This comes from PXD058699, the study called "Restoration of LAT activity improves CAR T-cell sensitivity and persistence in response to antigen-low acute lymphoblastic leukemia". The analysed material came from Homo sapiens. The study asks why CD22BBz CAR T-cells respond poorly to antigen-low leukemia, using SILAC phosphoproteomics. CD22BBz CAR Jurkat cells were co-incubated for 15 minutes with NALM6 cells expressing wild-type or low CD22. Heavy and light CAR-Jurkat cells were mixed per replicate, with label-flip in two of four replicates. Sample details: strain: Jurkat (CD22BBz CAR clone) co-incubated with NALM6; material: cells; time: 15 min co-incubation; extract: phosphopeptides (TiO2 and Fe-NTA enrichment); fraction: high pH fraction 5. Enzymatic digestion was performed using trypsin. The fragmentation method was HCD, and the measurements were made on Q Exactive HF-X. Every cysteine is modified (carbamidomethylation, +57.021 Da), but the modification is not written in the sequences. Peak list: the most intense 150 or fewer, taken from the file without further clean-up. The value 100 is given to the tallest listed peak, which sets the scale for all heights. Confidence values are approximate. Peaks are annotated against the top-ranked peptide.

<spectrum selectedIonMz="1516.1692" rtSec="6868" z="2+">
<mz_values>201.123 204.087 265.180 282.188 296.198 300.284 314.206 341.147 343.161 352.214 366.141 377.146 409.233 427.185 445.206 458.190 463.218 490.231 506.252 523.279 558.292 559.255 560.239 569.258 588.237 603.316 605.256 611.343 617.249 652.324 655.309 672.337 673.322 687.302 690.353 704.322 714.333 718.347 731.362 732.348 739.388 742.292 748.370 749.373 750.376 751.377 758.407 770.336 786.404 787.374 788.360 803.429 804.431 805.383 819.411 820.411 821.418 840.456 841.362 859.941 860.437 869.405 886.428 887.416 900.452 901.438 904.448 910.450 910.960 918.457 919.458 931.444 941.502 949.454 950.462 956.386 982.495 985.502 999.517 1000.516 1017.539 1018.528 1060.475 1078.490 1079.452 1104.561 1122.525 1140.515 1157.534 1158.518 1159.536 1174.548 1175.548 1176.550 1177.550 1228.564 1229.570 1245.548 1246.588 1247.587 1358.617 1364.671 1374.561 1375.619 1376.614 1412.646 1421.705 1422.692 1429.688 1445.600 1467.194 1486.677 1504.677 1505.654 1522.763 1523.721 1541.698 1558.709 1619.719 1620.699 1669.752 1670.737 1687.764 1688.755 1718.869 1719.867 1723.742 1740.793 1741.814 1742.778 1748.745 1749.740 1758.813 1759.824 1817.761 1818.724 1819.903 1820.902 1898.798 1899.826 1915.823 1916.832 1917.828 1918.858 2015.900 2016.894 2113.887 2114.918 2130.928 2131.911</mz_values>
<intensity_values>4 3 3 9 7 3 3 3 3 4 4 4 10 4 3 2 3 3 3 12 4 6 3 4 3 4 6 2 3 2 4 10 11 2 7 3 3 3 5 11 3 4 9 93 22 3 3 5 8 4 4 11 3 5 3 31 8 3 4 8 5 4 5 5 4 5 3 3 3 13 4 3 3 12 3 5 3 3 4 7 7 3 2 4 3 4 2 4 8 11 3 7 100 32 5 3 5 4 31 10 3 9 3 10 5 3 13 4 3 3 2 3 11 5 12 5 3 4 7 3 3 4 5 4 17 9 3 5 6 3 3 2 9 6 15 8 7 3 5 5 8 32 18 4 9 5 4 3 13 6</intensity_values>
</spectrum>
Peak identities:
265.180 → y2
352.214 → y3
409.233 → y4
523.279 → y5
652.324 → y6
749.373 → y7
820.411 → y8
949.454 → y9
1078.490 → y10
1175.548 → y11
1246.588 → y12
1375.619 → y13
1504.677 → y14
1619.719 → y15
1748.745 → y16
2113.887 → y19
201.123 → b2
314.206 → b3
690.353 → b6
803.429 → b7
918.457 → b8
1017.539 → b9
1412.646 → b12
506.252 → y5-NH3
731.362 → y7-H2O
732.348 → y7-NH3
931.444 → y9-H2O
1060.475 → y10-H2O
1157.534 → y11-H2O
1158.518 → y11-NH3
1228.564 → y12-H2O
1229.570 → y12-NH3
1358.617 → y13-NH3
1486.677 → y14-H2O
1817.761 → y17-H3PO4
1916.832 → y18-H3PO4
2015.900 → y19-H3PO4
2130.928 → y20-H3PO4
1122.525 → y21-H3PO4^2
296.198 → b3-H2O
558.292 → b5-H2O
672.337 → b6-H2O
673.322 → b6-NH3
786.404 → b7-NH3
900.452 → b8-H2O
901.438 → b8-NH3
999.517 → b9-H2O
1000.516 → b9-NH3
1429.688 → b13-H3PO4
1558.709 → b14-H3PO4
1687.764 → b15-H3PO4
1758.813 → b16-H3PO4
1467.194 → precursor-H3PO4^2
341.147 → PEN internal
343.161 → DNL internal
366.141 → VVS[Phospho] internal
377.146 → FDN internal
427.185 → EEAP internal
458.190 → DNLD internal
463.218 → SIFD internal
490.231 → IFDN internal
750.376 → y7 13C
751.377 → y7 13C2
804.431 → b7 13C
821.418 → y8 13C
919.458 → b8 13C
950.462 → y9 13C
1176.550 → y11 13C
1177.550 → y11 13C2
1247.587 → y12 13C
1376.614 → y13 13C
1688.755 → b15-H3PO4 13C
1749.740 → y16 13C
1759.824 → b16-H3PO4 13C
1917.828 → y18-H3PO4 13C
2016.894 → y19-H3PO4 13C
Peptide call: ISIFDNLDVVS[Phospho]EDEEAPEEAPENGSNK[Label:2H(4)]
Conf.: confident, 99%
Formula: C124H188[2H]4N31O55P | Theoretical neutral mass: 3030.3169 Da | Mass error: +2.3 ppm | Intensity explained: 69% | Bond coverage: 21 of 26 | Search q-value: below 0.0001 | Source protein: Peregrin (BRPF1, P55201) | Location: 110-136 | Protein's organism: Homo sapiens | Neutral mass: 3030.324 Da